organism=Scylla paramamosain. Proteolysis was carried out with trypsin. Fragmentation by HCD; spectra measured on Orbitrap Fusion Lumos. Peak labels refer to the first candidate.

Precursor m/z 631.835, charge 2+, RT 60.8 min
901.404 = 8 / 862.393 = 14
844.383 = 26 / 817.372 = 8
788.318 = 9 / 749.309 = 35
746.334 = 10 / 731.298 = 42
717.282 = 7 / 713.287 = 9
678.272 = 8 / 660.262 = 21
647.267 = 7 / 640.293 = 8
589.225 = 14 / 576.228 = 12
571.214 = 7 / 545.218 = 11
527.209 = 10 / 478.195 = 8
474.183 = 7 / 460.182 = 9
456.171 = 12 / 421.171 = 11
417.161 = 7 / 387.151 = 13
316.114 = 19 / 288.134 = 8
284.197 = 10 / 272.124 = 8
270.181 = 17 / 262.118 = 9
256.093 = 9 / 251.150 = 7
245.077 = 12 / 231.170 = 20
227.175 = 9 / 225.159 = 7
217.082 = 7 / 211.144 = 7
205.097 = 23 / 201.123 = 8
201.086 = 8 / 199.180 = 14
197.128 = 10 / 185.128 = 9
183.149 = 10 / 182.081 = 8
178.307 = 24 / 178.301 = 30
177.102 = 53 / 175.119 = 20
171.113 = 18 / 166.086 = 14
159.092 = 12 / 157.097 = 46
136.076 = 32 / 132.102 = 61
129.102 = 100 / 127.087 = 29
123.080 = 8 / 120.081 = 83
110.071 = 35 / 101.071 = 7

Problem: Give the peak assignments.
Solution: 132.102 is y(1) | 231.170 is y(2) | 205.097 is b(2) | 262.118 is b(3) | 478.195 is b(5) | 678.272 is b(7) | 749.309 is b(8) | 862.393 is b(9) | 270.181 is y(3)-H2O | 460.182 is b(5)-H2O | 589.225 is b(6)-H2O | 660.262 is b(7)-H2O | 731.298 is b(8)-H2O | 844.383 is b(9)-H2O | 177.102 is a(2) | 272.124 is int. EAA | 284.197 is int. IIG | 316.114 is int. DEA | 387.151 is int. DEAA | 417.161 is int. TDEA | 421.171 is int. FGTD | 120.081 is imm. F

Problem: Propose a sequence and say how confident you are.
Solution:
  GFGTDEAAIIGVL, 99%

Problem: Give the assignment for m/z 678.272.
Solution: The annotation at m/z 678.272 is b(7), which stands for the first 7 residues (GFGTDEA), charge 1+.

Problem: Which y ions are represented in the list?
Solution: y1 and y2.

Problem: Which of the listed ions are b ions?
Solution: b2, b3, b5, b7, b8 and b9.